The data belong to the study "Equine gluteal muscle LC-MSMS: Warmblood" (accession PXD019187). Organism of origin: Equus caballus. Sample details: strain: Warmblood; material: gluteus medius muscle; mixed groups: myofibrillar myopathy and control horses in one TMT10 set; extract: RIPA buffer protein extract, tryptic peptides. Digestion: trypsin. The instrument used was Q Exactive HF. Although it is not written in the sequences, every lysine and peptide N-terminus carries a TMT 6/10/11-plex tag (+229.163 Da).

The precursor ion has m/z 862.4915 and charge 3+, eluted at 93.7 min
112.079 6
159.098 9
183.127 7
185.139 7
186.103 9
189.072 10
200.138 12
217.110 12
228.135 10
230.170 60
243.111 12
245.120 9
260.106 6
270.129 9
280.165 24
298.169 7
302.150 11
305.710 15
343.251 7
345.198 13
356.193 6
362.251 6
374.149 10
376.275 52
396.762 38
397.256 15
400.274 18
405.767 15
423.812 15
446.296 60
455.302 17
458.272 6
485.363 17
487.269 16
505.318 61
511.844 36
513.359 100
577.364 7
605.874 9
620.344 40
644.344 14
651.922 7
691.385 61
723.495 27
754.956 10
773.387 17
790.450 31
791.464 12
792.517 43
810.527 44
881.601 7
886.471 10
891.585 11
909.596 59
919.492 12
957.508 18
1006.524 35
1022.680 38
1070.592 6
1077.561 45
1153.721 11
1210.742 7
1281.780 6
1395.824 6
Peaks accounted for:
| m/z | ion |
|---|---|
| 189.072 | internal-MG |
| 200.138 | internal-NI-CO |
| 228.135 | internal-NI |
| 230.170 | whole tag |
| 243.111 | internal-GAN |
| 260.106 | internal-MGA |
| 302.150 | internal-LMG |
| 343.251 | b1 |
| 356.193 | internal-GANI |
| 374.149 | internal-MGAN |
| 376.275 | y1 |
| 400.274 | b2 |
| 485.363 | a3 |
| 505.318 | y2 |
| 513.359 | b3 |
| 620.344 | y3 |
| 691.385 | y4 |
| 723.495 | b5 |
| 773.387 | y13-H2O^2 |
| 790.450 | y5 |
| 791.464 | y5 iso1 |
| 792.517 | b6-H2O |
| 810.527 | b6 |
| 881.601 | a7 |
| 891.585 | b7-H2O |
| 909.596 | b7 |
| 919.492 | y6 |
| 1006.524 | y7 |
| 1022.680 | b8 |
| 1077.561 | y8 |
| 1153.721 | b9 |
| 1210.742 | b10 |
| 1281.780 | b11 |
| 1395.824 | b12 |
Putative peptide: LGIPISVLMGANIASEVADEK
Estimated confidence: 0.99
Next best: none in contention
Modifications: only the fixed ones; Formula: C109[13C]8H199N25[15N]2O35S; Calculated mass: 2584.4552 Da; Intensity explained: 68%; Bond coverage: 19 of 20; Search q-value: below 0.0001; Measured neutral mass: 2584.453 Da
Likely also present: DLADELALVDVIEDKLK, 3+, precursor 862.84. Ions: b4 644.344, b6 886.471, b7 957.508, b8 1070.592